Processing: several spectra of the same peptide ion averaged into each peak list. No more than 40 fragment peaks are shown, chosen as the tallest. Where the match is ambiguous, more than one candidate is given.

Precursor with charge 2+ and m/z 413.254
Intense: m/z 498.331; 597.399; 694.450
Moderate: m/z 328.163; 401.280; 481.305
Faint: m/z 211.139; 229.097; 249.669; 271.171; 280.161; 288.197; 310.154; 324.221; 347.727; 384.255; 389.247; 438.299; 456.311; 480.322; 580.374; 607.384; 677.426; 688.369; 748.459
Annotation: 288.197 = y2, 401.280 = y3, 498.331 = y4, 249.669 = y4 2+, 597.399 = y5, 694.450 = y6, 347.727 = y6 2+, 229.097 = b2, 328.163 = b3, 271.171 = y2-NH3, 384.255 = y3-NH3, 480.322 = y4-H2O, 481.305 = y4-NH3, 580.374 = y5-NH3, 677.426 = y6-NH3, 310.154 = b3-H2O, 211.139 = internal-PI, 324.221 = internal-PII
Peptide: MPVPIIR
Match confidence: 0.99
Molecular formula: C38H68N10O8S
Matched intensity: 96%
Cleavages seen: 5 of 6
Stretches of unproven order: I6-R7

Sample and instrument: The analysed material came from Zea mays. Fragmentation was done with CID.